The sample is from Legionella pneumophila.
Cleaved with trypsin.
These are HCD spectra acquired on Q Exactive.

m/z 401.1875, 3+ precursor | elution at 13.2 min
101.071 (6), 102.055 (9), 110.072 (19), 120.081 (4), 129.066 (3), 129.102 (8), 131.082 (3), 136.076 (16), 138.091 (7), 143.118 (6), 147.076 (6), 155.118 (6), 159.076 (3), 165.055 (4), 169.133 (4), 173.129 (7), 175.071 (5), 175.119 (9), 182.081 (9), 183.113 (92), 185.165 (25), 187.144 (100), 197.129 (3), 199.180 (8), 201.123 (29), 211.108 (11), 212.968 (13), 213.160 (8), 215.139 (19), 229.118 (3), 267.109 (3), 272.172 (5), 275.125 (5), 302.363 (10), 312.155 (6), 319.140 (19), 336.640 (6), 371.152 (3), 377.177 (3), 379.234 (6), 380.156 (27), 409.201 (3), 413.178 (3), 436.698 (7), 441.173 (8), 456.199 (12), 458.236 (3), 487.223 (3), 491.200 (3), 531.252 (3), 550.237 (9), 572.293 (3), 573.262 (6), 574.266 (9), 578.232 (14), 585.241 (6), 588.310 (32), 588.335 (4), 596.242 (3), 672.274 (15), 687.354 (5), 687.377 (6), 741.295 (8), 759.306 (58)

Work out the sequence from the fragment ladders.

The neutral mass of the precursor (m/z 401.1875, 3+) is 1200.541 Da.

Stepping through the y ions from the C-terminus, beginning from water plus a proton (19.018):
y1 182.081: +163.063 = Y
y2 319.140: +137.059 = H
y3 456.199: +137.059 = H
y4 585.241: +129.042 = E
y5 672.274: +87.033 = S
y6 759.306: +87.032 = S
Delta mass, final y ion to intact peptide (MH+): 442.24 = a stretch that the mass alone does not identify

Partial sequence: {442.24}SSEHHY.

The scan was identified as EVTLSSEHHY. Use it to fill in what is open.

- EVTL: calculated 442.243, observed 442.24
Its calculated mass is 1200.541 Da, and the precursor gives 1200.541.

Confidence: almost certain, 99%
Fragment ions: y1 at 182.081, y2 at 319.140, y3 at 456.199, y4 at 585.241, y5 at 672.274, y5(2+) at 336.640, y6 at 759.306, y6(2+) at 380.156, y7(2+) at 436.698, y8(2+) at 487.223, b2 at 229.118, y6-18 at 741.295, y6-18(2+) at 371.152, b2-18 at 211.108, b3-18 at 312.155, a1 at 102.055, a2 at 201.123, int. SSEH at 441.173, int. SEHH at 491.200, imm H at 110.072, imm Y at 136.076